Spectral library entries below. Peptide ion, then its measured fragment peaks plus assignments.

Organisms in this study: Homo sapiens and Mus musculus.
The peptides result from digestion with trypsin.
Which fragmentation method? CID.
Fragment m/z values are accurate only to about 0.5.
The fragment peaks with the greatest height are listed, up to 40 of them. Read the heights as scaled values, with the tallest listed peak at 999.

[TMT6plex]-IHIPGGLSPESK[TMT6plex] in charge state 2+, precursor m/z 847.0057
343.34 [108] b1 / 480.24 [418] b2 / 551.21 [108] / 565.44 [124] a3 / 569.36 [136] / 593.35 [552] b3 / 613.15 [121] / 618.91 [159] / 641.36 [368] / 653.24 [184] /
689.46 [198] y4 / 716.91 [189] / 721.79 [185] / 722.48 [122] / 730.83 [124] / 750.64 [194] / 759.43 [321] y5-NH3 / 760.15 [119] / 776.55 [101] y5 / 793.87 [354] /
798.12 [87] / 799.01 [97] / 802.95 [731] / 813.80 [129] / 815.23 [108] / 816.58 [93] / 824.37 [128] / 829.09 [486] / 829.71 [357] / 831.97 [115] /
838.20 [244] prec-H2O++ / 875.42 [125] / 1004.22 [96] / 1022.67 [95] / 1052.61 [156] / 1100.64 [999] y9 / 1101.46 [105] y9 13C / 1137.53 [200] / 1236.72 [273] / 1350.81 [108] y11
Confidence in the match: high